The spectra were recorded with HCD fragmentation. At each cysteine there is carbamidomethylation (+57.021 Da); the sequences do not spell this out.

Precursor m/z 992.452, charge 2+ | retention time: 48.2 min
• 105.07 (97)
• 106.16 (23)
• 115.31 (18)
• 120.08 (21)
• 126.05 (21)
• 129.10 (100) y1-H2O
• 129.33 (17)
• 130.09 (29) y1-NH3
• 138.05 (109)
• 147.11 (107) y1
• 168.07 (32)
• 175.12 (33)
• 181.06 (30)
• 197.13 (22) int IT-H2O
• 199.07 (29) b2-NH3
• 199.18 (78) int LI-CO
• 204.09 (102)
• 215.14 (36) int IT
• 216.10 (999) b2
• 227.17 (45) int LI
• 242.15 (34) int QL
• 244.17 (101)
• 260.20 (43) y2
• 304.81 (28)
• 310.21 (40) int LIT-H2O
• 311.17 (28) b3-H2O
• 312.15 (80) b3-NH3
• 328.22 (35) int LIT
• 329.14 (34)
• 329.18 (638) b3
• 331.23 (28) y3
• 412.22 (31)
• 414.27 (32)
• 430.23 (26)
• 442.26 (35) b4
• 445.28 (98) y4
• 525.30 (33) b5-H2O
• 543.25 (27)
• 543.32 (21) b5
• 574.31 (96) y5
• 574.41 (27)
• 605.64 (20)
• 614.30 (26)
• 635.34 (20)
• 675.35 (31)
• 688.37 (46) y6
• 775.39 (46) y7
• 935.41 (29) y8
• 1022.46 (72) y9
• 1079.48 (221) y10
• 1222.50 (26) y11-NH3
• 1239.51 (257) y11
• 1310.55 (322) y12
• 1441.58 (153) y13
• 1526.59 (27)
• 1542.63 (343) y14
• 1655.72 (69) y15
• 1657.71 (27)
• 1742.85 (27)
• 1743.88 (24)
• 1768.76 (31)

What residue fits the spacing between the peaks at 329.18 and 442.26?
They sit 113.08 apart, and that matches leucine or isoleucine (L/I) (residue mass 113.08).

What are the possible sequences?
SQLITMACGSCSNENALK
Confidence in the match: high, 99%